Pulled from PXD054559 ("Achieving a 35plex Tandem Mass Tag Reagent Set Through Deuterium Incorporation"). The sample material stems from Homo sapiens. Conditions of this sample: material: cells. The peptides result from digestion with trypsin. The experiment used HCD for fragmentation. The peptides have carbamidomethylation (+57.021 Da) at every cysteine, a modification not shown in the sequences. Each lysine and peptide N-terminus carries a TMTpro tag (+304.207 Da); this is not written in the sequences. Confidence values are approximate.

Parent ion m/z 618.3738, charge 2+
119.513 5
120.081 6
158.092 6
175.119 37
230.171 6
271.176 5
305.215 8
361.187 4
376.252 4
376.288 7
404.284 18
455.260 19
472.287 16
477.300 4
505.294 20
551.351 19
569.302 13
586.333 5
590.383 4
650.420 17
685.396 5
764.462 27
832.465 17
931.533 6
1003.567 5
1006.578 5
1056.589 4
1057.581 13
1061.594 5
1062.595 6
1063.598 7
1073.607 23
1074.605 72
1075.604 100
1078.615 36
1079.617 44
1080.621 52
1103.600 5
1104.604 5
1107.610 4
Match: VFVNPSLR, 0.99
Chemical formula: C51[13C]7H95N13[15N]2O14; Intensity explained: 34%; Backbone bonds with an ion: 5 of 7; Precursor neutral mass: 1234.733 Da; Residues whose order the peaks leave open: P5-L7
Marked peaks:
F immonium 120.081
y1-17 158.092
y1 175.119
y2-17 271.176
cleaved tag 305.215
FVN internal 361.187
a1 376.288
b1 404.284
y4-17 455.260
y4 472.287
b2 551.351
y5-17 569.302
y5 586.333
b3 650.420
y6 685.396
b4 764.462
y7 832.465